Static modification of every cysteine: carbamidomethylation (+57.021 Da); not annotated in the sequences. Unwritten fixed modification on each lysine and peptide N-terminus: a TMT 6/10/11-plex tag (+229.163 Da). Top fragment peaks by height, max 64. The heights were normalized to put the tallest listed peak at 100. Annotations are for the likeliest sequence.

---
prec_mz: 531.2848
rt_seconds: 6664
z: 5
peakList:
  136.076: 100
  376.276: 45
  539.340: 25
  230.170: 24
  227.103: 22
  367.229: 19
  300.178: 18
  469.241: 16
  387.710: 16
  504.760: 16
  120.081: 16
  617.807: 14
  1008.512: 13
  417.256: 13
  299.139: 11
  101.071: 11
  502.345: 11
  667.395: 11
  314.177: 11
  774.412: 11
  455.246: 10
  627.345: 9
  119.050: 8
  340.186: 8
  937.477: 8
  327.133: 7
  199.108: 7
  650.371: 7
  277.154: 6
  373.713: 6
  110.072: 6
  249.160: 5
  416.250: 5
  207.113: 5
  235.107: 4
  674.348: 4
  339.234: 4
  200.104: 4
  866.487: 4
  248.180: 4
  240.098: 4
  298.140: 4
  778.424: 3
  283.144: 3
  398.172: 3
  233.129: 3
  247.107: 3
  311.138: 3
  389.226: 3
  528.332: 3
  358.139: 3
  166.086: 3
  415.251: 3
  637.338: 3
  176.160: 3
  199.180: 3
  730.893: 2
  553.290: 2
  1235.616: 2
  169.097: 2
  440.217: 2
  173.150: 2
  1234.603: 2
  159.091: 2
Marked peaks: y1 +K 376.276 | y2 +Y 539.340 | y3 +Q 667.395 | y5 +AQ 866.487 | b1 +H 367.229 | b3 +PY 627.345 | b3^2+ 314.177 | b4 +F 774.412 | b4^2+ 387.710 | b5 +Y 937.477 | b5^2+ 469.241 | b6 +A 1008.512 | b6^2+ 504.760 | b7^2+ +P 553.290 | b8 +E 1234.603 | b8^2+ 617.807 | b9^2+ +L 674.348 | b10^2+ +L 730.893 | y3-NH3 650.371 | y4-NH3 778.424 | a1 339.234 | AP internal 169.097 | PE-CO internal 199.108 | AQ internal 200.104 | YA-CO internal 207.113 | PE internal 227.103 | YA internal 235.107 | LY-CO internal 249.160 | LY internal 277.154 | YF-CO internal 283.144 | APE internal 298.140 | YY-CO internal 299.139 | YF internal 311.138 | YY internal 327.133 | PEL internal 340.186 | YYA internal 398.172 | LYY internal 440.217 | immonium Q 101.071 | immonium H 110.072 | immonium F 120.081 | immonium Y 136.076 | intact tag 230.170 | b8 M+1 1235.616
Top hit: HPYFYAPELLYYAQQYK, high, 99%
PTMs: only the fixed ones; Elemental formula: C125[13C]8H184N24[15N]2O31; Calculated mass: 2651.3830 Da; Precursor mass error: +1.7 ppm; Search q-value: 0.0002; Residues the ladder does not order: P2-Y3, A13-Q14

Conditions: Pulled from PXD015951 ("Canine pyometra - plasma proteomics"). Sample from Canis lupus familiaris. Sample details: material: blood plasma. Proteins were proteolysed with trypsin. Which instrument? Q Exactive Plus.